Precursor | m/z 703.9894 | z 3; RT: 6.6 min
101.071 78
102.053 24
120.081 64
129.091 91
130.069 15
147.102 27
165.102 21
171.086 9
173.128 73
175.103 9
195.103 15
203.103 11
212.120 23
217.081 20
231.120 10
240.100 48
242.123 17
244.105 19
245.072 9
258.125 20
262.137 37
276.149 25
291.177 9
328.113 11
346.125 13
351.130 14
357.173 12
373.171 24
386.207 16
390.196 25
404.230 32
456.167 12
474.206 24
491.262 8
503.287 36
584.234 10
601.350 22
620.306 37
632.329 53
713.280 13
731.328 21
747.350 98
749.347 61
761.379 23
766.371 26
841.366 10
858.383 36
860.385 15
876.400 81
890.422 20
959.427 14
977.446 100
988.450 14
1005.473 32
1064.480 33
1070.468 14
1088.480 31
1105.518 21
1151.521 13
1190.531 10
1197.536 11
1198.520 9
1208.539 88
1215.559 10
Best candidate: KFQSEEQQQTEDELQDK - secure, 99%
Chemical formula: C87H136N24O37; Calculated monoisotopic mass: 2108.9498 Da; Explained intensity: 53%; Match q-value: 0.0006; Observed mass: 2108.946 Da; Cleavage: one end was not made by the enzyme; Order taken from the database: K1-Q3, D16-K17
Peak assignments: {"y8": 977.446, "y6": 747.350, "y7": 876.400, "imm(Q)": 101.071, "imm(F)": 120.081, "b6": 749.347, "y5": 632.329, "y2": 262.137, "b5": 620.306, "y7-18": 858.383, "y4": 503.287, "b3": 404.230, "b8": 1005.473, "y9-17": 1088.480, "y3": 390.196, "y3-17": 373.171, "y9": 1105.518, "b6-18": 731.328, "SE internal": 217.081, "b7-17": 860.385, "y8-18": 959.427, "b8-17": 988.450, "SEE internal": 346.125, "SEE-18 internal": 328.113, "y10-18": 1215.559, "b4": 491.262}

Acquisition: Proteins were proteolysed with trypsin.